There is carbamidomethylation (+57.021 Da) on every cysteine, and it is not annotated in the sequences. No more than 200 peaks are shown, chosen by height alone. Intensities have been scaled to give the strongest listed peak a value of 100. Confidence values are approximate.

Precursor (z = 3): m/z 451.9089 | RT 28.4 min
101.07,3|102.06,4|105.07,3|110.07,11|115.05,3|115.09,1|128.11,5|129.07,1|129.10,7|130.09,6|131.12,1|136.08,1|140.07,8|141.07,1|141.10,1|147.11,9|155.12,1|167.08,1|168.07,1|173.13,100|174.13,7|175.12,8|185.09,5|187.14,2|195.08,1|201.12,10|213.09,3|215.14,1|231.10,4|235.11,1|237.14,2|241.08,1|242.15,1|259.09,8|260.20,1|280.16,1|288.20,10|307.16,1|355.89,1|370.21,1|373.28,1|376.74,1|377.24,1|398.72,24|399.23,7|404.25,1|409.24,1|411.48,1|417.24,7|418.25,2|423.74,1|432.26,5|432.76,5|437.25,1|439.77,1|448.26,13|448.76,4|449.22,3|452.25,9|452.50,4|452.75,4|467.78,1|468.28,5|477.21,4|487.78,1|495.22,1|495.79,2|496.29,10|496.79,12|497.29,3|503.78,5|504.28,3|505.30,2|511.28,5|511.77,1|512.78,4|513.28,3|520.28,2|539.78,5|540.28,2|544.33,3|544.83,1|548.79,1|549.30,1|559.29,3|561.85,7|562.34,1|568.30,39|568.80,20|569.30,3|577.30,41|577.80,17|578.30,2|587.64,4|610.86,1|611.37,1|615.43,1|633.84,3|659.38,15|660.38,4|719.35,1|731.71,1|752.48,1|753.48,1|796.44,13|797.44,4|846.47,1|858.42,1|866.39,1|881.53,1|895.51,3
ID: SIEEVHK(gg)EIR
Posterior probability: 0.99
Molecular formula: C57H96N18O20
Monoisotopic mass: 1352.7048 Da
Precursor mass error: +0.0 ppm
Intensity explained: 66%
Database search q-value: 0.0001
Source protein: Thymidylate kinase (Dtymk, P97930)
Organism: Mus musculus
Measured neutral mass: 1352.705 Da
Fragment matches: 175.12 = y1, 288.20 = y2, 417.24 = y3, 659.38 = y4, 796.44 = y5, 398.72 = y5++, 895.51 = y6, 448.26 = y6++, 512.78 = y7++, 577.30 = y8++, 633.84 = y9++, 201.12 = b2, 503.78 = y7-H2O++, 568.30 = y8-H2O++, 173.13 = a2, 231.10 = EE-CO internal, 237.14 = VH internal, 241.08 = EE-H2O internal, 259.09 = EE internal, 495.22 = EEVH internal, 102.06 = Imm-E, 110.07 = Imm-H, 174.13 = a2 M+1, 399.23 = y5++ M+1, 418.25 = y3 M+1, 448.76 = y6++ M+1, 504.28 = y7-H2O++ M+1, 513.28 = y7++ M+1, 568.80 = y8-H2O++ M+1, 569.30 = y8-H2O++ M+2, 577.80 = y8++ M+1, 578.30 = y8++ M+2, 660.38 = y4 M+1, 797.44 = y5 M+1

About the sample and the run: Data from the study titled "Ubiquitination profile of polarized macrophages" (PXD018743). The sample was sourced from Mus musculus. Conditions of this sample: material: macrophages; treatment: interleukin-4; extract: K-ε-GG ubiquitin remnant peptide enrichment. For digestion, trypsin was used. The mass spectrometer used was Q Exactive, with HCD as the fragmentation method.